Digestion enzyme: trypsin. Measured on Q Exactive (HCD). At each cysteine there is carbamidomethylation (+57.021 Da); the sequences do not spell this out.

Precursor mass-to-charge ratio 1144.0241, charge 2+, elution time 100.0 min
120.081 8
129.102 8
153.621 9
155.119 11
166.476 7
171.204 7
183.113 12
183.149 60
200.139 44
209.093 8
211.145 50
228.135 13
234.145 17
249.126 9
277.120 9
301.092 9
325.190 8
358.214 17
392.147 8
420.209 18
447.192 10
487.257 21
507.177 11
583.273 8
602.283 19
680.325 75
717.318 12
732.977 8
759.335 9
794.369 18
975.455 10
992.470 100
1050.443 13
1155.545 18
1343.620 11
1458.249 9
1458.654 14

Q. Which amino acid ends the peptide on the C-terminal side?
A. Lysine (K).

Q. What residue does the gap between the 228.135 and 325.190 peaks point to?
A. Here the gap is 97.055, a match for proline (P) with its residue mass of 97.053.

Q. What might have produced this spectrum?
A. NIPIFEDDSTYPTNPYGESK (confidence 0.99)

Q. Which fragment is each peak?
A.
992.470,y9+
680.325,y6+
183.149,internal IP-CO
211.145,internal IP
200.139,a2+
487.257,internal PIFE
602.283,internal PIFED
794.369,y7+
420.209,y4+
1155.545,y10+
234.145,y2+
358.214,internal PIF
1458.654,y13+
228.135,b2+
507.177,internal FEDD
1343.620,y12+
447.192,internal PYGE
277.120,internal FE
249.126,internal FE-CO
392.147,internal FED
583.273,y5+
325.190,b3+
120.081,immonium F
129.102,y1-H2O+

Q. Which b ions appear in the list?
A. b2 and b3.

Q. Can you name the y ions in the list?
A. y2, y4, y5, y6, y7, y9, y10, y12 and y13.

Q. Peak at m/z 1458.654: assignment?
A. The annotation at m/z 1458.654 is y13+, which stands for the last 13 residues (DSTYPTNPYGESK), charge 1+.